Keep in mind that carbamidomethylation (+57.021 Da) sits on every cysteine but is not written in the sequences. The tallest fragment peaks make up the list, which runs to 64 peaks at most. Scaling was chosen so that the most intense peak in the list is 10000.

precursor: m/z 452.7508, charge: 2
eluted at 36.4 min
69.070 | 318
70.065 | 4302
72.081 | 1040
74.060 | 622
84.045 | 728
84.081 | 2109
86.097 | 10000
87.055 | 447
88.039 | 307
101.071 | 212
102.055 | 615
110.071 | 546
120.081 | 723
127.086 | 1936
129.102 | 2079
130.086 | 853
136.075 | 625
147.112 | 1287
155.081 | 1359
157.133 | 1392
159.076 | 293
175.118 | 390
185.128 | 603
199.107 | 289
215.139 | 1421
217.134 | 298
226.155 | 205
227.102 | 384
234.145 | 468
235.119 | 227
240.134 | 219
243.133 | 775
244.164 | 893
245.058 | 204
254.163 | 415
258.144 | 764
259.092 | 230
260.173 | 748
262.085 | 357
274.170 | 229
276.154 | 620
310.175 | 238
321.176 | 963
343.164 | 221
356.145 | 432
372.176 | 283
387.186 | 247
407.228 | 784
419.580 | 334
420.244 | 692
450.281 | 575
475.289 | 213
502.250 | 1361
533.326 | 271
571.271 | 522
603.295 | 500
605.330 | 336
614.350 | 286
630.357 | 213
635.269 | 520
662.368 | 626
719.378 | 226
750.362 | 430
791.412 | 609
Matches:
1. IEEIVSSK | confident
Molecular formula: C39H69N9O15 | Calculated monoisotopic mass: 903.4913 Da | Error: -4.7 ppm | Protein: Fatty acyl-CoA reductase (MEDL_13504, A0A8S3QUM1) | Residues: 60-67 | Taxon: Mytilus edulis
Peak annotations:
72.081 immonium V
84.045 immonium E-H2O
84.081 immonium K-NH3
86.097 immonium L/I
102.055 immonium E
129.102 y1-H2O
130.086 y1-NH3
147.112 y1
215.139 a2
234.145 y2
243.133 b2
321.176 y3
372.176 b3
420.244 y4
533.326 y5
662.368 y6
791.412 y7

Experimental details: The sample was obtained from Mytilus edulis. Conditions of this sample: material: digestive gland mitochondria; extract: phosphoprotein enrichment; treatment: normoxic control. The proteins underwent trypsin digestion. The peptides were measured on Q Exactive.